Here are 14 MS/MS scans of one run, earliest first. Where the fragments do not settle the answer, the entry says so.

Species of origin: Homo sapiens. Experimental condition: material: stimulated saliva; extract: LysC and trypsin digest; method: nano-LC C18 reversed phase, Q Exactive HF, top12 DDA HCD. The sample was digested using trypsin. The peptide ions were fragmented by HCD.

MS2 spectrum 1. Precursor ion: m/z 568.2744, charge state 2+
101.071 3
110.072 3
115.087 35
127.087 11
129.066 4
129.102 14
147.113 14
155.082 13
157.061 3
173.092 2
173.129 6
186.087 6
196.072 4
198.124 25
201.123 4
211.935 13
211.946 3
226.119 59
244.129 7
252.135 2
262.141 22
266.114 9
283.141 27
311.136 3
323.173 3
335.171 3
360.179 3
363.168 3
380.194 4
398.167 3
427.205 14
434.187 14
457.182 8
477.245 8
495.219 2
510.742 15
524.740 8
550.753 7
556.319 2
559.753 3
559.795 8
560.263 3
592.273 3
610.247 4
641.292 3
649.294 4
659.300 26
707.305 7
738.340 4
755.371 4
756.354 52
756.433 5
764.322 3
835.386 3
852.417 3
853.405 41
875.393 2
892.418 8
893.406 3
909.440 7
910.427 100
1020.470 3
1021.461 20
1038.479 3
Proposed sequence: PQGPPPQGDN[Deamidated]K (confidence 0.99)
Chemical formula: C48H74N14O18 | Observed mass: 1134.534 Da
Assignments:
  910.427 y9
  226.119 b2
  756.354 y7
  853.405 y8
  283.141 b3
  659.300 y6
  198.124 a2
  262.141 y2
  1021.461 y10-17
  510.742 y10-18^2+
  434.187 y4
  147.113 y1
  427.205 y8^2+
  129.102 y1-18
  155.082 internal GP
  127.087 internal GP-28
  266.114 b3-17
  477.245 b5
  892.418 y9-18
  244.129 y2-18
  186.087 internal QG
  610.247 internal PPQGDN[Deamidated]
  380.194 b4
  738.340 y7-18
  592.273 internal PPPQGD
  363.168 b4-17
  101.071 imm. Q
  641.292 y6-18
  1020.470 y10-18
  1038.479 y10
  398.167 internal PQGD
  323.173 internal PPQ
  893.406 y9-17
  495.219 internal PPQGD
  252.135 internal GPP

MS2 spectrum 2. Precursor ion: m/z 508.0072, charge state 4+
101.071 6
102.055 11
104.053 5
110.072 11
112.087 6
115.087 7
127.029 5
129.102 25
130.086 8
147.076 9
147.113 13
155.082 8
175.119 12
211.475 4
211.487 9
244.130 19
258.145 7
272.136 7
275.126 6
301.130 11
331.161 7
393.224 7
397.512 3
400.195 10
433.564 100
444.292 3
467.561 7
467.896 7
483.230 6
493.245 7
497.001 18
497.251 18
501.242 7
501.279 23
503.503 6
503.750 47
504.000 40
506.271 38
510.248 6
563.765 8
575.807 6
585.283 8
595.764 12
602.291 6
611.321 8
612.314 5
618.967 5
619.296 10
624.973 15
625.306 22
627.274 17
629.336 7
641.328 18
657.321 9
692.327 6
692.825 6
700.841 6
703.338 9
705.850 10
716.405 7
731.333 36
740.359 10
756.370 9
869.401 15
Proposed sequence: RN[Deamidated]QTTEMRPERQPQTR (confidence 0.85); else RNQ[Deamidated]TTEMRPERQPQTR (confidence 0.10)
Same sequence; the site is what is uncertain.
Chemical formula: C80H137N31O29S | Observed mass: 2028.000 Da
Assignments (best match):
  433.564 y10^3+
  503.750 p-17^4+
  504.000 p-17^4+ isotope
  506.271 y8^2+
  731.333 b6
  501.279 y4
  625.306 y15^3+ isotope
  641.328 y10-17^2+
  624.973 y15^3+
  175.119 y1
  102.055 imm. E
  400.195 b3
  619.296 b15^3+ isotope
  705.850 y11-17^2+
  703.338 a6
  756.370 y12-17^2+
  585.283 b14^3+
  611.321 y5-18
  272.136 b2
  467.896 b11^3+ isotope
  501.242 b4
  467.561 b11^3+
  331.161 internal QTT
  629.336 y5
  393.224 y6^2+
  575.807 y9-17^2+
  503.503 p-18^4+
  692.825 b11-17^2+ isotope
  510.248 b12^3+
  700.841 b11^2+
  483.230 b4-18
  112.087 imm. R-17
  101.071 imm. Q
  602.291 b5
  692.327 b11-17^2+
  618.967 b15^3+
  612.314 y5-17
  104.053 imm. M

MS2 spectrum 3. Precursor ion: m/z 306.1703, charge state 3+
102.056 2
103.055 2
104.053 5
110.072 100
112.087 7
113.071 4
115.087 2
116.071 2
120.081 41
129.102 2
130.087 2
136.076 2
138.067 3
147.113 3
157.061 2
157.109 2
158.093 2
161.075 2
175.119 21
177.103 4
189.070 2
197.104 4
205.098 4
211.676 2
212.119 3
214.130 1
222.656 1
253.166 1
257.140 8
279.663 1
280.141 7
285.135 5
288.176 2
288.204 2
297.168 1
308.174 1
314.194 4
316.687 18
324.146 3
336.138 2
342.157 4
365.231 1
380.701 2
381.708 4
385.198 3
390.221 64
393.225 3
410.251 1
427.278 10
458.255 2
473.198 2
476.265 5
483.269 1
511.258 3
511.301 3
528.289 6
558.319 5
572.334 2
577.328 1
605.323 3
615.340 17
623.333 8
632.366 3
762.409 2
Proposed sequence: HFGMLRR (confidence 0.99)
Chemical formula: C40H65N15O8S | Observed mass: 915.489 Da
Assignments:
  110.072 imm. H
  390.221 y6^2+
  120.081 imm. F
  175.119 y1
  316.687 y5^2+
  615.340 y5-17
  427.278 y3-17
  257.140 a2
  112.087 imm. R-17
  558.319 y4-17
  285.135 b2
  104.053 imm. M
  342.157 b3
  314.194 y2-17
  205.098 internal FG
  381.708 y6-17^2+
  177.103 internal FG-28
  632.366 y5
  324.146 b3-18
  158.093 y1-17
  288.176 y4^2+
  473.198 b4
  336.138 internal FGM
  157.109 y1-18
  458.255 internal GMLR
  762.409 y6-17
  161.075 internal GM-28
  189.070 internal GM
  308.174 y5-17^2+
  222.656 y3^2+
  279.663 y4-17^2+

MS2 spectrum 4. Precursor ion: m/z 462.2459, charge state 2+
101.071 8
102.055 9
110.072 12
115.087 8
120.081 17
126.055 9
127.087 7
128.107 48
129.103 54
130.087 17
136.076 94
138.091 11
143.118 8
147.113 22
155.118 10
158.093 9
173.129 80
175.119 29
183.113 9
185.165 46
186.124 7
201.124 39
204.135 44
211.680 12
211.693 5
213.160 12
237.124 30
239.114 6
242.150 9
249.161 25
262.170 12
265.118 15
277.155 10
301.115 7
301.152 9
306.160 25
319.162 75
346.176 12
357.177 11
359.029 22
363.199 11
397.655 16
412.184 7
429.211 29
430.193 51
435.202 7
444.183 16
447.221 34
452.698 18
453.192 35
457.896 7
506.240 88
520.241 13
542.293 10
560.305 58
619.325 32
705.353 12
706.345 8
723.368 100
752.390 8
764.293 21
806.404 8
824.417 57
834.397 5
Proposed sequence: VTYLQN[Deamidated]GK (confidence 0.99)
Chemical formula: C41H66N10O14 | Observed mass: 922.477 Da
Assignments:
  723.368 y6
  136.076 imm. Y
  173.129 a2
  319.162 y3
  560.305 y5
  824.417 y7
  129.103 y1-18
  430.193 y4-17
  204.135 y2
  201.124 b2
  447.221 y4
  237.124 internal TY-28
  429.211 y4-18
  249.161 internal YL-28
  147.113 y1
  130.087 y1-17
  265.118 internal TY
  520.241 internal YLQN[Deamidated]
  346.176 b3-18
  357.177 internal LQN[Deamidated]
  277.155 internal YL
  183.113 b2-18
  242.150 internal LQ
  301.152 y3-18
  101.071 imm. Q
  706.345 y6-17
  806.404 y7-18
  301.115 internal QN[Deamidated]G
  186.124 y2-18

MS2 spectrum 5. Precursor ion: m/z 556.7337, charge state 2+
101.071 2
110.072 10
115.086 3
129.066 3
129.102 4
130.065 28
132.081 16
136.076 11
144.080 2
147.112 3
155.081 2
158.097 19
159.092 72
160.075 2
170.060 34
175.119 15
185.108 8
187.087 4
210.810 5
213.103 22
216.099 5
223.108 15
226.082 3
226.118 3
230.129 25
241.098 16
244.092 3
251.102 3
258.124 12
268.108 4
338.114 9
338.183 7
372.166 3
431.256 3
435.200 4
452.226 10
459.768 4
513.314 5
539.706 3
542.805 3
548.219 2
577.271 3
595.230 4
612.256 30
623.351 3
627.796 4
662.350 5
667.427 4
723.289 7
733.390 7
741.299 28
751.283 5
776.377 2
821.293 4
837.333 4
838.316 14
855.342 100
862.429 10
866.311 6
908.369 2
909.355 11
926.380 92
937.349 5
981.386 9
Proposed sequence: WANQ[Deamidated]C[Carbamidomethyl]NYR (confidence 0.99)
Chemical formula: C47H65N15O15S | Observed mass: 1111.453 Da
Assignments:
  855.342 y6
  926.380 y7
  159.092 imm. W
  612.256 y4
  741.299 y5
  230.129 a2
  175.119 y1
  838.316 y6-17
  258.124 b2
  909.355 y7-17
  136.076 imm. Y
  452.226 y3
  338.183 y2
  216.099 internal NQ[Deamidated]-28
  435.200 y3-17
  595.230 y4-17
  244.092 internal NQ[Deamidated]
  372.166 b3
  548.219 p-17^2+

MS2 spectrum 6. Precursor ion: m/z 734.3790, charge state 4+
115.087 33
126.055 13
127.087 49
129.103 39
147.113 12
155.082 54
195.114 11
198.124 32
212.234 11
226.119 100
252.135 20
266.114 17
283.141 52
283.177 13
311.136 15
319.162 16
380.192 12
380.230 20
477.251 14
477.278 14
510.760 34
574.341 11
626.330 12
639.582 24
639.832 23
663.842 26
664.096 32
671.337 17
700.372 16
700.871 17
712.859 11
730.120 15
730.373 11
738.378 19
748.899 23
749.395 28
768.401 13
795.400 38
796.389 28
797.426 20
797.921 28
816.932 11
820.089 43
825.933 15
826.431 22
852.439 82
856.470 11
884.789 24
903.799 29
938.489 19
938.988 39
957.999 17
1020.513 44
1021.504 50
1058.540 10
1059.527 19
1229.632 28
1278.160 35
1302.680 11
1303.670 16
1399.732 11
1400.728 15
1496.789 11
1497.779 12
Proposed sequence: PQGPPPQGGNKPQ[Deamidated]GPPPPGKPQGPPPQGDK (confidence 0.55); else PQGPPPQ[Deamidated]GGNKPQGPPPPGKPQGPPPQGDK (confidence 0.25); else PQGPPPQGGN[Deamidated]KPQGPPPPGKPQGPPPQGDK (confidence 0.20)
Same sequence; the site is what is uncertain.
Observed mass: 2933.487 Da
Assignments (best match):
  226.119 b2
  852.439 y26^3+
  155.082 internal GP
  283.141 b3
  127.087 internal GP-28
  1020.513 y10
  820.089 y25^3+
  938.988 y19^2+
  129.103 y1-18
  795.400 y8
  1278.160 y26^2+
  510.760 y10^2+
  664.096 y27^4+ isotope
  198.124 a2
  903.799 y28^3+
  749.395 y15^2+ isotope
  797.921 y16^2+ isotope
  1229.632 y25^2+
  663.842 y27^4+
  884.789 y27^3+
  748.899 y15^2+
  826.431 y17^2+ isotope
  797.426 y16^2+
  252.135 internal GPP
  380.230 internal PPGK
  738.378 y7
  957.999 b20^2+
  266.114 b3-17
  671.337 b14^2+
  700.871 y14^2+ isotope
  319.162 y3
  700.372 y14^2+
  1400.728 y14 isotope
  825.933 y17^2+
  730.120 p-17^4+
  477.251 b5
  283.177 internal PGK
  626.330 y19^3+
  147.113 y1
  380.192 b4
  1399.732 y14
  730.373 p-17^4+ isotope
  1496.789 y15
  816.932 y17-18^2+
  195.114 internal PP
  1302.680 y13
  1058.540 b11

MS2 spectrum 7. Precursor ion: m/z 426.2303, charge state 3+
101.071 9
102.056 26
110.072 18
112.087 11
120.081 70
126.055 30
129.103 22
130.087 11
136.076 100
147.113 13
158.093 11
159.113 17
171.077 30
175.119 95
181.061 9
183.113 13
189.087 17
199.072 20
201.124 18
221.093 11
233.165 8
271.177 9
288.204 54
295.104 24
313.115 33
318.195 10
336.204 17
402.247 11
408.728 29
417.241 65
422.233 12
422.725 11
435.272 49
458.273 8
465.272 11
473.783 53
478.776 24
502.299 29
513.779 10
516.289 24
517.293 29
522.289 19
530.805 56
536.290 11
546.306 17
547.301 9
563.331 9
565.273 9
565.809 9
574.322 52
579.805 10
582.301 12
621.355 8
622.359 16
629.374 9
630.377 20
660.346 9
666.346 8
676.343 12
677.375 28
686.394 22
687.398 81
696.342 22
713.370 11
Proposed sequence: ESNLRNQFIR (confidence 0.99)
Chemical formula: C54H89N19O17 | Observed mass: 1275.669 Da
Assignments:
  175.119 y1
  120.081 imm. F
  417.241 y6^2+
  530.805 y8^2+
  288.204 y2
  473.783 y7^2+
  574.322 y9^2+
  435.272 y3
  313.115 b3-18
  408.728 y6-17^2+
  677.375 y5
  102.056 a1
  696.342 b6-18
  199.072 b2-18
  522.289 y8-17^2+
  189.087 a2
  546.306 y4-17
  582.301 b5-18
  112.087 imm. R-17
  465.272 y7-17^2+
  158.093 y1-17
  660.346 y5-17
  101.071 imm. Q
  271.177 y2-17
  563.331 y4
  565.809 y9-17^2+

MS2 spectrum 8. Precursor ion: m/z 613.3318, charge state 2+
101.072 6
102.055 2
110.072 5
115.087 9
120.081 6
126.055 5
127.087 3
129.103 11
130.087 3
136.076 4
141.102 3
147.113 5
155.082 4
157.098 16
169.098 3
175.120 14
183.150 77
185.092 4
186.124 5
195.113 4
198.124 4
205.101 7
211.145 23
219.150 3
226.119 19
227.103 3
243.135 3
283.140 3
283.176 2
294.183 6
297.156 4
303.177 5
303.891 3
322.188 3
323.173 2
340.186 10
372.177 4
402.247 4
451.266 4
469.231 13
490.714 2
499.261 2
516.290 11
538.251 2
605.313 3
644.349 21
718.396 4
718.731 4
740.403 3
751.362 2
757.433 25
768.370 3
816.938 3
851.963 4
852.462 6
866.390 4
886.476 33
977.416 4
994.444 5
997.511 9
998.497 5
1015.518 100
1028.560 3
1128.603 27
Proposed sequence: PIEELQNVQR (confidence 0.99)
Chemical formula: C52H88N16O18 | Observed mass: 1224.649 Da
Assignments:
  1015.518 y8
  183.150 a2
  886.476 y7
  1128.603 y9
  757.433 y6
  211.145 b2
  644.349 y5
  175.120 y1
  469.231 b4
  516.290 y4
  340.186 b3
  997.511 y8-18
  101.072 imm. Q
  998.497 y8-17
  303.177 y2
  402.247 y3
  372.177 internal IEE
  243.135 internal IE
  740.403 y6-17
  499.261 y4-17
  102.055 imm. E

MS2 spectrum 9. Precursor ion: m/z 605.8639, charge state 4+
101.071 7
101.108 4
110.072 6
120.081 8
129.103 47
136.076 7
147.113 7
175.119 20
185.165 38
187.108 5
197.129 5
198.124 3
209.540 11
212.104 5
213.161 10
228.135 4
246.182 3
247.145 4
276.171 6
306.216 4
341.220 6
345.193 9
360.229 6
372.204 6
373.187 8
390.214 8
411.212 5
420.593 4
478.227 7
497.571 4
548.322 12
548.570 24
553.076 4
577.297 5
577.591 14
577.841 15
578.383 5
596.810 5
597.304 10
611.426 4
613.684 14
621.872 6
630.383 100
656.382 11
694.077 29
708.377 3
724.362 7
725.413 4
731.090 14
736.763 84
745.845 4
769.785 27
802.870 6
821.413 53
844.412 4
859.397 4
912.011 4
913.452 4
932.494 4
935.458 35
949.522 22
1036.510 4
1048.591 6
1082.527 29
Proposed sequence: IVQLKPRNPDYRSNKPIILR (confidence 0.90)
Chemical formula: C109H186N34O28 | Observed mass: 2419.426 Da
Assignments:
  630.383 y10^2+
  736.763 y18^3+
  185.165 a2
  694.077 y17^3+
  769.785 y19^3+
  175.119 y1
  577.841 y19^4+ isotope
  577.591 y19^4+
  613.684 y15^3+
  656.382 y16^3+
  213.161 b2
  136.076 imm. Y
  101.071 imm. Q
  341.220 b3
  621.872 y10-17^2+
  212.104 internal NP
  228.135 internal VQ
  611.426 y5
  306.216 y5^2+
  101.108 imm. K
  420.593 y10^3+

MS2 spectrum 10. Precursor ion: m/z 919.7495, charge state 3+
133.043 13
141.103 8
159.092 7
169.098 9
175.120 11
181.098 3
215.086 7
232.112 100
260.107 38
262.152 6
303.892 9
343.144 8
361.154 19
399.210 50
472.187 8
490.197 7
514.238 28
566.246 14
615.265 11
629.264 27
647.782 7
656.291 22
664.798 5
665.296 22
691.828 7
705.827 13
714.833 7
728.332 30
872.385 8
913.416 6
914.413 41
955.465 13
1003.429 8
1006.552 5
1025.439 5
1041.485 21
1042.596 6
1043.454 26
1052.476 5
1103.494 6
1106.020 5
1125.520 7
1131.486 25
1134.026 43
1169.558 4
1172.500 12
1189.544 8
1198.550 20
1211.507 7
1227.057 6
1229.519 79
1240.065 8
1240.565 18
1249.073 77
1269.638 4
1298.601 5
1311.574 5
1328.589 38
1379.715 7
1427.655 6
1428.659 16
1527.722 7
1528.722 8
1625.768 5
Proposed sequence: C[Carbamidomethyl]VTEGQGDRQPTVVGEEWVDDHSR via the M+1 peak (confidence 0.90)
Chemical formula: C113H174N36O43S | Observed mass: 2756.227 Da (M+1 peak)
Assignments:
  232.112 a2
  1229.519 y10
  1249.073 y22^2+
  399.210 y3
  1134.026 y20^2+
  914.413 y7
  1328.589 y11
  260.107 b2
  728.332 y6
  514.238 y4
  629.264 y5
  1043.454 y8
  1131.486 b10
  656.291 b12-18^2+
  665.296 b12^2+
  1041.485 y18^2+
  1198.550 y21^2+
  361.154 b3
  1240.565 y22-17^2+
  1428.659 b13
  566.246 b10^2+
  705.827 b13-18^2+
  955.465 y16^2+
  133.043 a1
  1172.500 y9
  615.265 y10^2+
  175.120 y1
  1528.722 b14 isotope
  1003.429 b9
  1240.065 y22-18^2+
  472.187 b4-18
  1189.544 y21-18^2+
  343.144 b3-18
  490.197 b4
  1125.520 y20-17^2+
  1211.507 b11-17
  1527.722 b14
  714.833 b13^2+
  159.092 imm. W
  1103.494 a10
  1427.655 y12
  262.152 y2
  913.416 p-18^3+
  1025.439 y8-18
  664.798 y11^2+
  1625.768 y14
  1298.601 y23^2+
  1311.574 b12-18

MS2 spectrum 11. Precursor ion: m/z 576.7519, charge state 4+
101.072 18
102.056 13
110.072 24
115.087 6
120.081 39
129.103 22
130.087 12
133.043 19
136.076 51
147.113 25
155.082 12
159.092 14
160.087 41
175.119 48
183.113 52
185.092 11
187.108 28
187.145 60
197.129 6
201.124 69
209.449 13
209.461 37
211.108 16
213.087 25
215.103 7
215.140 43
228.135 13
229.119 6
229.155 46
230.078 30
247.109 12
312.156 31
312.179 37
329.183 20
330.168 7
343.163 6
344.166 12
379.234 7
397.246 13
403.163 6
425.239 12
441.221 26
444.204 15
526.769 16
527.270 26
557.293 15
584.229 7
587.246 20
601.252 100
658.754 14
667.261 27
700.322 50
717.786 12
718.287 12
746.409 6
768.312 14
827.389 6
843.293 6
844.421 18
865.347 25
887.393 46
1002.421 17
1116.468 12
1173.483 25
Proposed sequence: EVTINPDTTC[Carbamidomethyl]GN[Deamidated]DWVC[Carbamidomethyl]EHR (confidence 0.90)
Chemical formula: C94H142N28O36S2 | Observed mass: 2302.978 Da
Assignments:
  601.252 y4
  201.124 a2
  187.145 internal TI-28
  700.322 y5
  175.119 y1
  215.140 internal TI
  312.179 y2
  312.156 b3-18
  667.261 y10^2+
  441.221 y3
  213.087 internal PD
  1173.483 y9
  865.347 y14-18^2+
  110.072 imm. H
  587.246 y9^2+
  329.183 internal TIN
  133.043 imm. C(cam)
  211.108 b2-18
  557.293 b5
  658.754 y10-17^2+
  159.092 imm. W
  768.312 y12^2+
  228.135 internal IN
  102.056 a1
  718.287 y11^2+ isotope
  425.239 b4-18
  717.786 y11^2+
  1116.468 y8
  185.092 internal PD-28
  584.229 y4-17
  330.168 b3
  197.129 internal TI-18
  229.119 b2

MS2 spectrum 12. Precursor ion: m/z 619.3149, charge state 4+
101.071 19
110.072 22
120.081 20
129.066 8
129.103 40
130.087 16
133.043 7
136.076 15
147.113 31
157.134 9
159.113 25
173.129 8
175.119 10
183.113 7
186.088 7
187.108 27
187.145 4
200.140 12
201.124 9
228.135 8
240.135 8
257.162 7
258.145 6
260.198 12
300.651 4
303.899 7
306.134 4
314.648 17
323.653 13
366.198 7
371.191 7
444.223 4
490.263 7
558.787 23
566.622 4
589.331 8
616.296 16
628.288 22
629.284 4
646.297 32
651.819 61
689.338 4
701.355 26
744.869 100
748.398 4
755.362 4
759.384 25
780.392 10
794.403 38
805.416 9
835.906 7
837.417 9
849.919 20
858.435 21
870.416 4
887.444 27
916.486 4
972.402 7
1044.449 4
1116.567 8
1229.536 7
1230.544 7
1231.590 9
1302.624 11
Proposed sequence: KQC[Carbamidomethyl]QTLQVSVADAEQ[Deamidated]RGENALK (confidence 0.50); else KQC[Carbamidomethyl]QTLQVSVADAEQRGEN[Deamidated]ALK (confidence 0.50)
Same sequence; the site is what is uncertain.
Observed mass: 2473.230 Da
Assignments (best match):
  744.869 y14^2+
  651.819 y12^2+
  129.103 y1-18
  794.403 y15^2+
  646.297 b5
  147.113 y1
  187.108 internal VS
  887.444 b7
  701.355 y13^2+
  159.113 internal VS-28
  759.384 b6
  558.787 y10^2+
  628.288 b5-18
  858.435 y16^2+
  849.919 y16-17^2+
  101.071 imm. Q
  314.648 b5-18^2+
  616.296 y11^2+
  130.087 y1-17
  323.653 b5^2+
  200.140 internal QV-28
  260.198 y2
  1302.624 y12
  1231.590 y11
  228.135 internal QV
  240.135 b2-17
  1116.567 y10
  257.162 b2
  133.043 imm. C(cam)
  371.191 b6-18^2+
  186.088 internal NA
  258.145 internal SVA
  916.486 y8
  870.416 b7-17
  444.223 b7^2+

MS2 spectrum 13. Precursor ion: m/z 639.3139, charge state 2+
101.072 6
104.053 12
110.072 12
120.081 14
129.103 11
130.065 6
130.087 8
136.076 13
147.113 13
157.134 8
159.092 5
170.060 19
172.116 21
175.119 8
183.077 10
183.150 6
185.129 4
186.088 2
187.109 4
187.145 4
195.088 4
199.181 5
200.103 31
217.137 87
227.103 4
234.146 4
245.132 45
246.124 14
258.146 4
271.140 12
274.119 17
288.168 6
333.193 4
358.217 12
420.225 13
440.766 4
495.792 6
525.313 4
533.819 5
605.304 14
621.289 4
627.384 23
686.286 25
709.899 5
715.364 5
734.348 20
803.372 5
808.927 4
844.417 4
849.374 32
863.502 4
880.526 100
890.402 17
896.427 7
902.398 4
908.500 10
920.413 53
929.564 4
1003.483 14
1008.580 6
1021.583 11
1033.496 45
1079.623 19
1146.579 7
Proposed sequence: MLLADQ[Deamidated]GQSWK (confidence 0.98)
Chemical formula: C56H88N14O18S | Observed mass: 1276.613 Da
Assignments:
  217.137 a2
  920.413 y8
  1033.496 y9
  245.132 b2
  849.374 y7
  734.348 y6
  274.119 internal SW
  605.304 y5
  246.124 internal SW-28
  147.113 y1
  420.225 y3
  104.053 imm. M
  358.217 b3
  129.103 y1-18
  157.134 internal LA-28
  130.087 y1-17
  1146.579 y10
  101.072 imm. Q
  159.092 imm. W
  333.193 y2
  185.129 internal LA
  902.398 y8-18
  186.088 internal GQ

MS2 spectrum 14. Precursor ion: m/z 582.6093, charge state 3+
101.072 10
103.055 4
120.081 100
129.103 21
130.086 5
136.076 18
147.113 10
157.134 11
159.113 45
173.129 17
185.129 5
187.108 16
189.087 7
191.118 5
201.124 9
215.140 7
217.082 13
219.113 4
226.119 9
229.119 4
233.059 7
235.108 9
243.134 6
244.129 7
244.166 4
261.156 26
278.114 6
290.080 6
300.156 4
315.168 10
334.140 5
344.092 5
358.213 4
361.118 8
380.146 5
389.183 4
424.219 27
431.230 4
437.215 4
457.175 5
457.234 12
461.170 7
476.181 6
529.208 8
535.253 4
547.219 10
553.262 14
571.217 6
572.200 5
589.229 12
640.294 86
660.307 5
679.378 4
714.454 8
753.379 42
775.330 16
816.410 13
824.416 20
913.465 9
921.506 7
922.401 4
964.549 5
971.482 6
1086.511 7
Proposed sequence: SVQ[Deamidated]C[Carbamidomethyl]ALDFAISEYNK (confidence 0.99)
Chemical formula: C76H116N18O27S | Observed mass: 1744.806 Da
Assignments:
  120.081 imm. F
  640.294 y5
  159.113 a2
  753.379 y6
  424.219 y3
  261.156 y2
  129.103 y1-18
  824.416 y7
  136.076 imm. Y
  173.129 internal IS-28
  775.330 b7
  187.108 b2
  553.262 y4
  217.082 internal SE
  157.134 internal AL-28
  547.219 b5
  147.113 y1
  201.124 internal IS
  529.208 b5-18
  361.118 internal Q[Deamidated]C[Carbamidomethyl]A
  244.129 y2-17
  189.087 internal SE-28
  1086.511 y9
  278.114 internal YN
  971.482 y8
  476.181 b4
  290.080 internal Q[Deamidated]C[Carbamidomethyl]
  660.307 b6
  185.129 internal AL
  334.140 internal DFA
  380.146 internal SEY
  130.086 y1-17
  191.118 internal FA-28
  922.401 b8
  219.113 internal FA
  300.156 internal ALD
  229.119 internal VQ[Deamidated]
  535.253 y4-18